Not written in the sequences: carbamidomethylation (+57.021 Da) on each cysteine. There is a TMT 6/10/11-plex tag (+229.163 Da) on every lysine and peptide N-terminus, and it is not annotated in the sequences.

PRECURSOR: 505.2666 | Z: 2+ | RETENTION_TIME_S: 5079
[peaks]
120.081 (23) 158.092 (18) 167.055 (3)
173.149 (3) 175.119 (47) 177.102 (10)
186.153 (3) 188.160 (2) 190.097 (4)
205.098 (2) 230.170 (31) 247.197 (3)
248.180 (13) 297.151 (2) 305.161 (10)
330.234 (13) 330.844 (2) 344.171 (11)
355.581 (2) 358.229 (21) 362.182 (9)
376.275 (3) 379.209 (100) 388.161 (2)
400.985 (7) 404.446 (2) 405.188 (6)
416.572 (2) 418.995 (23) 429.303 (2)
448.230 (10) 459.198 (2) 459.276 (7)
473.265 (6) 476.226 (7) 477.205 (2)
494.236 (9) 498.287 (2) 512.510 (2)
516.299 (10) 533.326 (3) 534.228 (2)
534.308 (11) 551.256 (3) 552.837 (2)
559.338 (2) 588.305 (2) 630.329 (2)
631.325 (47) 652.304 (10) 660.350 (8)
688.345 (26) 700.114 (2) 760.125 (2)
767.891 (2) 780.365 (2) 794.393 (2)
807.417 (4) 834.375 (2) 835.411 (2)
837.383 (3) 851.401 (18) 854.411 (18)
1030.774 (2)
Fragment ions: 175.119 -> y1, 379.209 -> y3, 494.236 -> y4, 551.256 -> y5, 652.304 -> y6, 358.229 -> b1, 459.276 -> b2, 516.299 -> b3, 631.325 -> b4, 688.345 -> b5, 835.411 -> b6, 158.092 -> y1-NH3, 305.161 -> y2-NH3, 362.182 -> y3-NH3, 476.226 -> y4-H2O, 477.205 -> y4-NH3, 534.228 -> y5-NH3, 498.287 -> b3-H2O, 330.234 -> a1, 660.350 -> a5, 807.417 -> a6, 177.102 -> internal GF-CO, 205.098 -> internal GF, 120.081 -> immonium F, 230.170 -> whole tag
Proposed sequence: QTGN[Deamidated]GFR
ID confidence: 99%
Mods: deamidation on N4
Chemical formula: C40[13C]4H69N12[15N]O14
Calculated mass: 1008.5191 Da
Error: -0.5 ppm
Bond coverage: 6 of 6
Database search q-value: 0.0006
Protein match: Laminin subunit gamma-2 (LAMC2, Q13753)
Protein positions: 46-52
Protein's organism: Homo sapiens

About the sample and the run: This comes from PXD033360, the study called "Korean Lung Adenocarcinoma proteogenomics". The sample was sourced from Homo sapiens. Digest: trypsin. Spectra from Q Exactive, fragmentation method HCD.